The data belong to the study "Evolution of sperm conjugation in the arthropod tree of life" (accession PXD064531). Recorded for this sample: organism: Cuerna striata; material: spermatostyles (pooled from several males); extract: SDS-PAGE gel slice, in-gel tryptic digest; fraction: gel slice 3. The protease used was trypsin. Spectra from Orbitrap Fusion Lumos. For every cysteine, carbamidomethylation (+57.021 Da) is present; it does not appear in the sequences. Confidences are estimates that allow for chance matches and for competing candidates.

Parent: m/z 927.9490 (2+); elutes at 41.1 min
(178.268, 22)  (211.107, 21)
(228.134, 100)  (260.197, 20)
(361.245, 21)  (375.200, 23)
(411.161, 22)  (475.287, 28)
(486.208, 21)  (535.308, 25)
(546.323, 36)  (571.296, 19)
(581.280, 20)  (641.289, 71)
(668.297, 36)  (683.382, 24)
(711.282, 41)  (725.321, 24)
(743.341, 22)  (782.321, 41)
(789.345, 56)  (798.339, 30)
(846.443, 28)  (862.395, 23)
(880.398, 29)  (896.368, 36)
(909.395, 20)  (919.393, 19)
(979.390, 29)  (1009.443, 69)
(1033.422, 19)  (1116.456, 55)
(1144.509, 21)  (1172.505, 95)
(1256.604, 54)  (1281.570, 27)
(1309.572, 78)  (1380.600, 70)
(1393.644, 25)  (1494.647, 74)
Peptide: LNFSHGSHEYHANTIK
Confidence: 0.99
Calculated mass: 1853.8809 Da | Precursor error: +1.4 ppm | Backbone bonds with an ion: 12 of 15 | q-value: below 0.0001 | From protein: Pyruvate kinase (g.25095, A0A1B6G1K6) | Residues whose order the peaks leave open: L1-N2, G6-S7, I15-K16
Interpreted peaks: 228.134 [b2], 1172.505 [b10], 1309.572 [b11], 1494.647 [b13], 1380.600 [b12], 1009.443 [b9], 789.345 [b14-H2O^2+], 1256.604 [y11], 546.323 [y5], 798.339 [b14^2+], 880.398 [b8], 475.287 [y4], 846.443 [y7], 1281.570 [a11], 1393.644 [y12], 683.382 [y6], 375.200 [b3], 862.395 [b8-H2O], 743.341 [b7], 411.161 [internal-GSHE], 211.107 [b2-NH3], 361.245 [y3], 1144.509 [a10], 486.208 [internal-NFSH], 260.197 [y2], 581.280 [b5-H2O]